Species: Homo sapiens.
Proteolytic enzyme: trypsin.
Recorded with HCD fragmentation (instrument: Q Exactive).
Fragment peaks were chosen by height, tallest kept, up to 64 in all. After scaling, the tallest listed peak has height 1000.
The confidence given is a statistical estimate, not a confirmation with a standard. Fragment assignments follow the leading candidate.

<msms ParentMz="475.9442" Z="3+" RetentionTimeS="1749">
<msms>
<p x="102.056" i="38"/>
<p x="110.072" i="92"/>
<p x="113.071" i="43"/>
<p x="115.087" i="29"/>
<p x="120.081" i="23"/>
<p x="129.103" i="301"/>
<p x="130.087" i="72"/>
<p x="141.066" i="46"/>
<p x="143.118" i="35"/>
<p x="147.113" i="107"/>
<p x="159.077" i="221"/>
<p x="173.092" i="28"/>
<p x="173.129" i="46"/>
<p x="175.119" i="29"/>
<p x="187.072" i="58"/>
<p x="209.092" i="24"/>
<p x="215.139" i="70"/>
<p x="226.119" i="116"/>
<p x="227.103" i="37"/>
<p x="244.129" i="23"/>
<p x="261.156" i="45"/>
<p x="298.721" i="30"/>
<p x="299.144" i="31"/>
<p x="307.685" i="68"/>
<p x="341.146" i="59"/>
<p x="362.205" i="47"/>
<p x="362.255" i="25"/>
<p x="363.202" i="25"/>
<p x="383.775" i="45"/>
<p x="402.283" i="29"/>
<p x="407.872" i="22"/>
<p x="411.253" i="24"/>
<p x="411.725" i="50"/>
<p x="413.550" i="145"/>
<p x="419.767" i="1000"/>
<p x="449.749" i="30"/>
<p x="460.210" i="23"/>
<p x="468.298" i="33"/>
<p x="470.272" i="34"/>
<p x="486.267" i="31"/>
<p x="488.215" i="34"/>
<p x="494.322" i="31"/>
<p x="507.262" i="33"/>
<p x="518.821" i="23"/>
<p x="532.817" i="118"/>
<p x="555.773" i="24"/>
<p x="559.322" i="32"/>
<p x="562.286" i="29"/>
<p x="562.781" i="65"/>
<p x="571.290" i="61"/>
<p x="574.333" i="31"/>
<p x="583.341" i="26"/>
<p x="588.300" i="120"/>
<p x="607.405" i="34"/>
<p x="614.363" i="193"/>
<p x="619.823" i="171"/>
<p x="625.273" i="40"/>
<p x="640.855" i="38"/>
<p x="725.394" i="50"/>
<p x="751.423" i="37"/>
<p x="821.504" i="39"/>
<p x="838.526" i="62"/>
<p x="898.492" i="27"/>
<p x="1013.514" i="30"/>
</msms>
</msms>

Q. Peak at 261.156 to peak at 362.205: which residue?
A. They sit 101.049 apart, and that matches threonine (T) (residue mass 101.048).

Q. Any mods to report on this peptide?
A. No, there is none to report.

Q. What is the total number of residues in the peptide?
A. The peptide is 12 residues long.

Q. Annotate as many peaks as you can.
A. y1 +K = 147.113; y2 +N = 261.156; y3 +T = 362.205; y5 +PE = 588.300; b6²⁺ = 362.255; b7 +D = 838.526; b7²⁺ = 419.767; b8²⁺ +P = 468.298; b9²⁺ +E = 532.817; b10²⁺ +T = 583.341; y1-H2O = 129.103; y1-NH3 = 130.087; y2-NH3 = 244.129; y3-NH3²⁺ = 173.092; b4-NH3 = 494.322; b5-NH3 = 607.405; b7-NH3 = 821.504; b7-NH3²⁺ = 411.253; b10-H2O²⁺ = 574.333; prec-NH3³⁺ = 470.272; int. PE-H2O = 209.092; int. PE = 227.103; imm(E) = 102.056

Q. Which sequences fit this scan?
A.
* RRVVIVDPETNK: confident
Apparently also in the isolation window: DAPQDFHPDRVK/3 at m/z 475.57, with b2 = 187.072; y3 = 402.283; y5 = 614.363; y6 = 751.423; y7 = 898.492; y8 = 1013.514